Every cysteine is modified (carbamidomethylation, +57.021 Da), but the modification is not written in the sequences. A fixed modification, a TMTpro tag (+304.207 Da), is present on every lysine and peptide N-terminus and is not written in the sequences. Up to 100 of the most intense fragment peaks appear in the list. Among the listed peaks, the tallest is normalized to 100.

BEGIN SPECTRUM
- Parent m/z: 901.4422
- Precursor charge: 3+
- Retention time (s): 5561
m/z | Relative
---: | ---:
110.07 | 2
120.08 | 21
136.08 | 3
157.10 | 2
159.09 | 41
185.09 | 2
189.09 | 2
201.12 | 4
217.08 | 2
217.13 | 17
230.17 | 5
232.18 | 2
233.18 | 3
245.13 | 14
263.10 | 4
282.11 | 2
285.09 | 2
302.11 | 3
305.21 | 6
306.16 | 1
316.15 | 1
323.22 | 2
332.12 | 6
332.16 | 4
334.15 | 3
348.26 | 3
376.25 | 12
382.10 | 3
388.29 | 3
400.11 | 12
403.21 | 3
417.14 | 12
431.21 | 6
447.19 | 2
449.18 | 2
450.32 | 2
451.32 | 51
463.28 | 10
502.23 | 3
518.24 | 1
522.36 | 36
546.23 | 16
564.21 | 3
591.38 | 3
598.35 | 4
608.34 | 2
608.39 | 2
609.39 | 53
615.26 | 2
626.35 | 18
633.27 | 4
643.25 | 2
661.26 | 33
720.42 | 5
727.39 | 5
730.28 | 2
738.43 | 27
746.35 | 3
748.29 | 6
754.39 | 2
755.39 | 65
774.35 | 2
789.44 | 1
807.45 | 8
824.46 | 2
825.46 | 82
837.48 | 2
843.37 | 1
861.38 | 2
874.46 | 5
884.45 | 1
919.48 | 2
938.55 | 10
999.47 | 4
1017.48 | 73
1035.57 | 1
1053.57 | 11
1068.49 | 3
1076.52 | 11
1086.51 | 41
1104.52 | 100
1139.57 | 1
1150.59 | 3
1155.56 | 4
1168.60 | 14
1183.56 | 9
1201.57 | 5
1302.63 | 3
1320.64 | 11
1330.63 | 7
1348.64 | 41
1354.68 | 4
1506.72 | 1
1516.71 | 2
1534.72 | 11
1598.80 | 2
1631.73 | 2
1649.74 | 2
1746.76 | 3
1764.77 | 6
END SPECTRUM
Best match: ASYEFDSPFWDDISESAK
Probability correct: 99%
Modified residues: only the fixed ones
Precursor mass error: +0.1 ppm
Cleavages seen: 16 of 17
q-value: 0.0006
Protein's organism: Rattus norvegicus
Observed mass: 2701.305 Da
What each peak is: imm. F at 120.08; imm. Y at 136.08; int(SP-CO) at 157.10; imm. W at 159.09; int(SP) at 185.09; int(SE-CO) at 189.09; int(IS) at 201.12; int(SE) at 217.08; int(PF-CO) at 217.13; int(PF) at 245.13; int(FD) at 263.10; int(WD) at 302.11; tag ion at 305.21; int(FW-CO) at 306.16; int(DIS) at 316.15; int(SPF) at 332.16; int(FW) at 334.15; a1 at 348.26; b1 at 376.25; int(WDD) at 417.14; int(PFW) at 431.21; int(FDSP) at 447.19; int(FWD) at 449.18; y1 at 451.32; b2 at 463.28; int(SPFW) at 518.24; y2 at 522.36; int(PFWD) at 546.23; int(FWDD) at 564.21; y3-H2O at 591.38; a3 at 598.35; b3-H2O at 608.34; y3 at 609.39; b3 at 626.35; int(PFWDD) at 661.26; y4-H2O at 720.42; a4 at 727.39; y4 at 738.43; b4 at 755.39; int(PFWDDI) at 774.35; y5-H2O at 807.45; y5 at 825.46; b5-H2O at 884.45; y6 at 938.55; b6-H2O at 999.47; b6 at 1017.48; y7-H2O at 1035.57; y7 at 1053.57; a7 at 1076.52; b7-H2O at 1086.51; b7 at 1104.52; y8-H2O at 1150.59; y8 at 1168.60; b8-H2O at 1183.56; b8 at 1201.57; a9 at 1320.64; b9-H2O at 1330.63; b9 at 1348.64; y9 at 1354.68; a10 at 1506.72; b10-H2O at 1516.71; b10 at 1534.72; y11 at 1598.80; b11-H2O at 1631.73; b11 at 1649.74; b12-H2O at 1746.76; b12 at 1764.77

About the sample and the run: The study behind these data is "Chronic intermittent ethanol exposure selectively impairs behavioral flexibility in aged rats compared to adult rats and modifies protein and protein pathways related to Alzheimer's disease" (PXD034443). Sample source (organism): Rattus norvegicus. The peptides come from proteins digested with trypsin. What were the spectra measured on? Q Exactive HF.